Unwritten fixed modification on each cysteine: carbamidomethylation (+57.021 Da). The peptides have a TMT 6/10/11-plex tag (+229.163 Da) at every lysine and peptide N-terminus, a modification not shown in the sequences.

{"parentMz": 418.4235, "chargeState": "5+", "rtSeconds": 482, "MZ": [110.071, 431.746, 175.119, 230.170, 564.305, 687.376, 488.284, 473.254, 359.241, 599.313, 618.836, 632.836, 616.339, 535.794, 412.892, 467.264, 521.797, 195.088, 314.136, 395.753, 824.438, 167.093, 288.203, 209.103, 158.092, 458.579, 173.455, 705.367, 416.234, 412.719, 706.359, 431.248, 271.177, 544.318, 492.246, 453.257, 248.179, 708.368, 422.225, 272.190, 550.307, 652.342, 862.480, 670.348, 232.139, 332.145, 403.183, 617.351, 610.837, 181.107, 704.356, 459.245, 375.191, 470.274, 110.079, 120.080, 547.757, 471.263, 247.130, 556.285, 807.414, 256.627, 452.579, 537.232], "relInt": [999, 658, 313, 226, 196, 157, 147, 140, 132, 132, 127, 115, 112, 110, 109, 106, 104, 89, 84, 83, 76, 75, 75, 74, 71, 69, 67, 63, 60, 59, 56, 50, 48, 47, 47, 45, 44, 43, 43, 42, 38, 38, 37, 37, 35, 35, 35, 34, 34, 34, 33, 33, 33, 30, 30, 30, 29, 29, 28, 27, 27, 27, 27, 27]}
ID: CKDAHGHHAQEALR 99%
Calculated monoisotopic mass: 2087.0849 Da | Mass error: -1.8 ppm | Share of listed intensity explained: 70% | Bonds covered: 11 of 13 | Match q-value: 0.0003
Labelled peaks: [(110.07, "immonium H"), (158.09, "y1-NH3"), (167.09, "int(HG-CO)"), (175.12, "y1"), (181.11, "int(AH-CO)"), (195.09, "int(HG)"), (209.10, "int(AH)"), (230.17, "intact tag"), (271.18, "y2-NH3"), (288.20, "y2"), (332.15, "int(HGH)"), (359.24, "y3"), (403.18, "int(AHGH)"), (412.72, "y7++"), (422.23, "b7+++"), (431.75, "b3++"), (467.26, "b4++"), (470.27, "y4-H2O"), (488.28, "y4"), (535.79, "b5++"), (564.31, "b6++"), (599.31, "y5-NH3"), (616.34, "y5"), (632.84, "b7++"), (670.35, "y6-NH3"), (687.38, "y6"), (807.41, "y7-NH3"), (824.44, "y7"), (862.48, "b3")]

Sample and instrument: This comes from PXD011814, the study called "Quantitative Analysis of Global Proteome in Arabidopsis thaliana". The sample is from Arabidopsis thaliana. Conditions of this sample: material: seedling. enzyme=trypsin. Which instrument and fragmentation? Q Exactive and HCD.